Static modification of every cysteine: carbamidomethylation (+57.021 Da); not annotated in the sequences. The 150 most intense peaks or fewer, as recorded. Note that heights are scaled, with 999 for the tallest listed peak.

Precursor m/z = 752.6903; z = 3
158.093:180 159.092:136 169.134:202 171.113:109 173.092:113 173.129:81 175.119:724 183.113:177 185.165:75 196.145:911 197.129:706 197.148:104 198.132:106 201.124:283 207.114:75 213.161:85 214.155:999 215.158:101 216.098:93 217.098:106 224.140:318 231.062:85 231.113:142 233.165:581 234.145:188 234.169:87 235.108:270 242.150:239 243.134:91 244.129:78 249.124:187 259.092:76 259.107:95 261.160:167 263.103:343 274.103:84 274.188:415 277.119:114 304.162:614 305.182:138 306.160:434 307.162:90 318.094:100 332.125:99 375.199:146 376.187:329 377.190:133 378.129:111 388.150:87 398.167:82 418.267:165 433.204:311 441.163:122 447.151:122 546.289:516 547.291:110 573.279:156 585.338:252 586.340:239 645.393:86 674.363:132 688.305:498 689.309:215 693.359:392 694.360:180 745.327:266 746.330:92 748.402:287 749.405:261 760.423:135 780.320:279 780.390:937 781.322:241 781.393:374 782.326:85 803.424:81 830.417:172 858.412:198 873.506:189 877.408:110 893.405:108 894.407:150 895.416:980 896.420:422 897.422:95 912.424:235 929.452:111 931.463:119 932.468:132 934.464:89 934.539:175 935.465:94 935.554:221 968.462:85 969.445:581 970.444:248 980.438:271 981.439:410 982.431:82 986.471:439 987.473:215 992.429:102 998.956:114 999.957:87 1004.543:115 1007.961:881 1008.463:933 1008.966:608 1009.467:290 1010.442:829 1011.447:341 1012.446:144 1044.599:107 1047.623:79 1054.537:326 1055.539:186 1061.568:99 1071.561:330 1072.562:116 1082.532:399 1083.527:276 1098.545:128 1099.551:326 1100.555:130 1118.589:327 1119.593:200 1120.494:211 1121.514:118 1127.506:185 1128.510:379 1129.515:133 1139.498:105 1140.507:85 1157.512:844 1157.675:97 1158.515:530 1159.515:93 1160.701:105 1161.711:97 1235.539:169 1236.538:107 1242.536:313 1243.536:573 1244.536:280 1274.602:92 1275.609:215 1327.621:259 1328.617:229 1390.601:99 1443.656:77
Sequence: QLPFRGDDGIFDDSFIEER
How sure: secure
Could also be: none in contention
Observed mass: 2255.049 Da
Order not shown by the fragments: Q1-L2, P3-D8
Peaks accounted for: 175.119 [y_1], 304.162 [y_2], 433.204 [y_3], 546.289 [y_4], 693.359 [y_5], 780.390 [y_6], 895.416 [y_7], 1010.442 [y_8], 1157.512 [y_9], 1327.621 [y_11], 1007.961 [y_17++], 242.150 [b_2], 929.452 [b_8], 986.471 [b_9], 1099.551 [b_10], 158.093 [y_1-NH3], 877.408 [y_7-H2O], 992.429 [y_8-H2O], 1139.498 [y_9-H2O], 998.956 [y_17-H2O++], 224.140 [b_2-H2O], 968.462 [b_9-H2O], 969.445 [b_9-NH3], 1082.532 [b_10-NH3], 214.155 [a_2], 1071.561 [a_10], 171.113 [internal-GI], 207.114 [internal-SF-CO], 217.098 [internal-SF-H2O], 231.062 [internal-DD], 233.165 [internal-IF-CO], 235.108 [internal-SF], 243.134 [internal-IE], 259.092 [internal-EE], 261.160 [internal-IF], 263.103 [internal-FD], 318.094 [internal-DDS], 376.187 [internal-IFD], 378.129 [internal-FDD], 573.279 [internal-PFRGD], 688.305 [internal-PFRGDD], 215.158 [a_2 isotope], 234.169 [internal-IF-CO isotope], 377.190 [internal-IFD isotope], 547.291 [y_4 isotope], 689.309 [internal-PFRGDD isotope], 694.360 [y_5 isotope], 781.393 [y_6 isotope], 896.420 [y_7 isotope], 897.422 [y_7 2nd isotope], 970.444 [b_9-NH3 isotope], 987.473 [b_9 isotope], 1008.463 [y_17++ isotope], 1008.966 [y_17++ 2nd isotope], 1009.467 [y_17++ 3rd isotope], 1011.447 [y_8 isotope], 1012.446 [y_8 2nd isotope], 1072.562 [a_10 isotope], 1083.527 [b_10-NH3 isotope], 1100.555 [b_10 isotope], 1140.507 [y_9-H2O isotope], 1158.515 [y_9 isotope], 1159.515 [y_9 2nd isotope], 1328.617 [y_11 isotope]
Likely co-fragmented peptide: TAAVLLPTTAYILR [z=2] - 173.092 [b_2], 244.129 [b_3], 934.539 [y_8], 1047.623 [y_9], 1160.701 [y_10]

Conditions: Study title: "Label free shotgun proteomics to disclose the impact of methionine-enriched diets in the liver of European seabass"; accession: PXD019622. Taxon: Dicentrarchus labrax. Sample conditions: material: liver; time: 85 days of feeding. Protease: trypsin. The peptides were measured on Q Exactive.